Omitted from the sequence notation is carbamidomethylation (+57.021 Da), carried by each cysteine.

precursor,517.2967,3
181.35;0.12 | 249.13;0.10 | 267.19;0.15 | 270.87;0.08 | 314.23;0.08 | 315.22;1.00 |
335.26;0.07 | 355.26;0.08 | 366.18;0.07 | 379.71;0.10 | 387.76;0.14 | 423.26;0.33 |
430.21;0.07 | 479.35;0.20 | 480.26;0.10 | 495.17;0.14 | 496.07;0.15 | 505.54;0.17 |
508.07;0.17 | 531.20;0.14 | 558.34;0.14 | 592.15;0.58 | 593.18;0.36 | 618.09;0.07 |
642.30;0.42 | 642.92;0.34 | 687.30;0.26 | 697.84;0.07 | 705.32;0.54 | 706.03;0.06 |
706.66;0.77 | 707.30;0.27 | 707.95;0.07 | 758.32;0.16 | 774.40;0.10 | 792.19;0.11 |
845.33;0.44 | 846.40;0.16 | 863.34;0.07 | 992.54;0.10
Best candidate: HEVLLISAEQDK(+6)R(+6) - 0.99
Modified residues: a heavy SILAC label on K12 and a heavy SILAC label on R13 | Matched intensity: 72% | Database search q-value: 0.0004 | From protein: Vigilin (Hdlbp, Q8VDJ3) | Location: 210-222 | Taxon: Mus musculus | Neutral mass: 1548.868 Da | Residues whose order the peaks leave open: K12-R13
Explained peaks:
315.22: y2
706.66: y12++
592.15: b5
705.32: b6
845.33: y7
642.30: y11++
423.26: y7++
687.30: y5
479.35: b4
846.40: y7 iso1
758.32: y6
267.19: b2
558.34: y4
387.76: b7-H2O++
792.19: b7
774.40: b7-H2O
379.71: y6++
249.13: b2-H2O
992.54: b9
697.84: y12-H2O++
430.21: y3
618.09: b11++
366.18: b3
863.34: b8

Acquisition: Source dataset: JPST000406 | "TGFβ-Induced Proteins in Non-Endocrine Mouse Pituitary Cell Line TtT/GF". The sample comes from Mus musculus. The sample: strain: TtT/GF; material: cultured cells; silac mix: vehicle (light) and TGFβ (heavy); fraction: fraction 7. Protease for the digest: trypsin. Which instrument? LTQ Orbitrap. Fragment tolerance: 0.5 m/z.